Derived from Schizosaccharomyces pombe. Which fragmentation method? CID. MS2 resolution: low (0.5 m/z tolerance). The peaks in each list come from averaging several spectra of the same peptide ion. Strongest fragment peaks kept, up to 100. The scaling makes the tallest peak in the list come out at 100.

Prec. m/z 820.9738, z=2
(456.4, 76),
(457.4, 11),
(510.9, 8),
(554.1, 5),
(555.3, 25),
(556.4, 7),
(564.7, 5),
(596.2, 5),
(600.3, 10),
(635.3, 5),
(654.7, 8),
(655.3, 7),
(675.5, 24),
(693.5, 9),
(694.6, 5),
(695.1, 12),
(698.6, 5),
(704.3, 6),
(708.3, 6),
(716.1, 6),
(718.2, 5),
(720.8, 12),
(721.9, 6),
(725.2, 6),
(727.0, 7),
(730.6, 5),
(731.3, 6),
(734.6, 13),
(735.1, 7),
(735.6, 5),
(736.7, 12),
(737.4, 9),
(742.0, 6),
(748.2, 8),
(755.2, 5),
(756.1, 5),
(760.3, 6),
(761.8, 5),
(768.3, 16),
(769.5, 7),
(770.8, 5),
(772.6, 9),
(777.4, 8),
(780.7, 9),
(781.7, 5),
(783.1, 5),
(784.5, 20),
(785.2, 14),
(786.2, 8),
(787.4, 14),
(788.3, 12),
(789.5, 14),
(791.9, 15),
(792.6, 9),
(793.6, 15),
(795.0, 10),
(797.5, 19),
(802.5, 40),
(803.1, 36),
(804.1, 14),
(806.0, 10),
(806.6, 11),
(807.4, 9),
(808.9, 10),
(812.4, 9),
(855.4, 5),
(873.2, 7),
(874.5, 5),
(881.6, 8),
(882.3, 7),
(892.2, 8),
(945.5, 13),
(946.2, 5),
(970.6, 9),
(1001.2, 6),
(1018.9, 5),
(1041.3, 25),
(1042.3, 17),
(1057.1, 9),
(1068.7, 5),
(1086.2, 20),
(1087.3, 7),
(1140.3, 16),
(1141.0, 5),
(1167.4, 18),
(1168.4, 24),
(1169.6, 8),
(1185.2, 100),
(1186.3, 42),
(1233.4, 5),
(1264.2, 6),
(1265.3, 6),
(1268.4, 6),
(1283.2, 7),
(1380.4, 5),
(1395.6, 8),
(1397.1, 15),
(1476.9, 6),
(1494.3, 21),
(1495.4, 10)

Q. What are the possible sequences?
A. TALSQVC(+57.02)LNVVPLVK
Conf.: almost certain, 99%

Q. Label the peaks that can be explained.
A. 456.4 (y4), 555.3 (y5), 768.3 (y7), 1041.3 (y9), 1140.3 (y10), 1268.4 (y11), 734.6 (y13++), 600.3 (b6), 873.2 (b8), 1086.2 (b10), 1185.2 (b11), 1395.6 (b13), 742.0 (b7-H2O), 1167.4 (b11-H2O), 1168.4 (b11-NH3), 457.4 (y4 M+1), 556.4 (y5 M+1), 1042.3 (y9 M+1), 1087.3 (b10 M+1), 1169.6 (b11-NH3 M+1), 1186.3 (b11 M+1)

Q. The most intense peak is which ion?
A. The identity of the m/z 1185.2 peak is b11: the first 11 residues (TALSQVCLNVV), charge 1+.